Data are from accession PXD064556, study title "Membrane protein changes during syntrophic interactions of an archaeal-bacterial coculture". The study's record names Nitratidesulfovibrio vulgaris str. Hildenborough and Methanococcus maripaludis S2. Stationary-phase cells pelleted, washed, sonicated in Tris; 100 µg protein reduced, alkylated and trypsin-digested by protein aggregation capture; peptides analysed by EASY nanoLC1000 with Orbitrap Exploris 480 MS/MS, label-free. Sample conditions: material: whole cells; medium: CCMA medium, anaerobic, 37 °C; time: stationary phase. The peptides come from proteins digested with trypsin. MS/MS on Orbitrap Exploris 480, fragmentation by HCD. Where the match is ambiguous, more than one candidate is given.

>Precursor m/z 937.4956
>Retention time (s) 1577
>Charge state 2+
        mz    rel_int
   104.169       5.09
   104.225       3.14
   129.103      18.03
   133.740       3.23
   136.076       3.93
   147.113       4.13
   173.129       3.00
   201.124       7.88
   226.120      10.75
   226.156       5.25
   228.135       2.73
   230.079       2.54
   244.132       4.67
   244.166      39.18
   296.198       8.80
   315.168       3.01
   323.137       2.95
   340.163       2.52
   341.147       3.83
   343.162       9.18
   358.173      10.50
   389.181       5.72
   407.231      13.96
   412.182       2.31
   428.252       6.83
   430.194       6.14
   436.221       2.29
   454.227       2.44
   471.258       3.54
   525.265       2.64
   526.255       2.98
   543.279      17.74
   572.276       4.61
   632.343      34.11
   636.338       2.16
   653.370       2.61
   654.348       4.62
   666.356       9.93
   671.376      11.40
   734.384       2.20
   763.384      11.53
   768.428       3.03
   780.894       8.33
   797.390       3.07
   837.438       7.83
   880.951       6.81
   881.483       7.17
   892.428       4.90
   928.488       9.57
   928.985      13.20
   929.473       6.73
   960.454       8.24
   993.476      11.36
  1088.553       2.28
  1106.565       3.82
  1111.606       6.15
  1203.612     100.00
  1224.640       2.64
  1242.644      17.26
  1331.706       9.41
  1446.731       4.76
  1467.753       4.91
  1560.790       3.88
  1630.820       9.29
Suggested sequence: LSINDKPITEMPQYPK 99%
Mass error: +5.9 ppm; Explained intensity: 90%; Backbone bonds with an ion: 14 of 15; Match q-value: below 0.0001; Protein: Tungsten containing formylmethanofuran dehydrogenase, subunit F (fwdF, Q6LXV1); Residues: 88-103; Measured neutral mass: 1872.977 Da; Residues whose order the peaks leave open: P12-Q13
Fragment ions: 129.103 (y1-H2O), 136.076 (imm. Y), 147.113 (y1), 173.129 (a2), 201.124 (b2), 226.120 (int. PQ), 226.156 (y2-H2O), 228.135 (int. IN), 230.079 (int. ND), 244.132 (int. DK), 244.166 (y2), 296.198 (b3-H2O), 315.168 (int. SIN), 343.162 (int. IND), 358.173 (int. NDK), 389.181 (int. PQY), 407.231 (y3), 428.252 (b4), 430.194 (int. SIND), 471.258 (int. INDK), 525.265 (b5-H2O), 526.255 (b5-NH3), 543.279 (b5), 572.276 (int. PITEM), 632.343 (y5), 653.370 (b6-H2O), 654.348 (b6-NH3), 666.356 (y11 2+), 671.376 (b6), 734.384 (b13 2+), 763.384 (y6), 768.428 (b7), 780.894 (y13 2+), 837.438 (y14 2+), 880.951 (y15 2+), 892.428 (y7), 928.488 (p-H2O 2+), 928.985 (p-NH3 2+), 993.476 (y8), 1088.553 (y9-H2O), 1106.565 (y9), 1111.606 (b10), 1203.612 (y10), 1224.640 (b11-H2O), 1242.644 (b11), 1331.706 (y11), 1446.731 (y12), 1467.753 (b13), 1560.790 (y13), 1630.820 (b14)